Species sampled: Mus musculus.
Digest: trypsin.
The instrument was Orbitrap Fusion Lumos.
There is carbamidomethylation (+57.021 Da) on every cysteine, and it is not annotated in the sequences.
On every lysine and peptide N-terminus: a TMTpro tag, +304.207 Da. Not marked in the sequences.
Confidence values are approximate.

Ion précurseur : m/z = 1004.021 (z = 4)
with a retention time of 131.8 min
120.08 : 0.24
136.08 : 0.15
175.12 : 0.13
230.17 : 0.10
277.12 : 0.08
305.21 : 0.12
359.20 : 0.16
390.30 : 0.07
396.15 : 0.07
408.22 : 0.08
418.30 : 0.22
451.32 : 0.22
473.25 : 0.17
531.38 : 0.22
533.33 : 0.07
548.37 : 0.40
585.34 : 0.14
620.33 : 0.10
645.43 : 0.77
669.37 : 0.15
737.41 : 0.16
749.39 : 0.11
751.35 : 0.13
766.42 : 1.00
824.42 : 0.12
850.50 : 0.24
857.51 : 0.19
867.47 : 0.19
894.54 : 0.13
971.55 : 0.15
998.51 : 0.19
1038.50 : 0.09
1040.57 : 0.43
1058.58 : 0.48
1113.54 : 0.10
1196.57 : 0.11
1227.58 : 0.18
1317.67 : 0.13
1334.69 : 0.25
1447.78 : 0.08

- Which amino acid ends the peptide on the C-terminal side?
  Arginine, symbol R.

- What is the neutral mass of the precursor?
  With 1.00728 as the proton mass, (m/z − 1.00728) × 4 = 4012.055 Da.

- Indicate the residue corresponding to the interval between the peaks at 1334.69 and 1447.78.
  The interval measures 113.09 and matches leucine or isoleucine (L/I), residue mass 113.08.

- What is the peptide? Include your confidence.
  ILNPDNSFEILVDQSVVNSGNLLNDMTPPVNPSR (0.99)

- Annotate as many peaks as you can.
  imm F (120.08), y1 (175.12), internal FE (277.12), intact tag (305.21), y3 (359.20), a1 (390.30), internal PPVN (408.22), b1 (418.30), y4 (473.25), b2 (531.38), b3 (645.43), y6 (669.37), y7-NH3 (749.39), y7 (766.42), b5 (857.51), y8 (867.47), b6 (971.55), y9 (998.51), b7-H2O (1040.57), b7 (1058.58), y10 (1113.54), y11 (1227.58), b9-NH3 (1317.67), b9 (1334.69), b10 (1447.78)

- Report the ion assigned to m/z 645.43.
  mz=645.43; ion=b3; description=the first 3 residues (ILN), charge 1+

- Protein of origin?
  Calnexin (Canx, P35564), residues 242 to 275.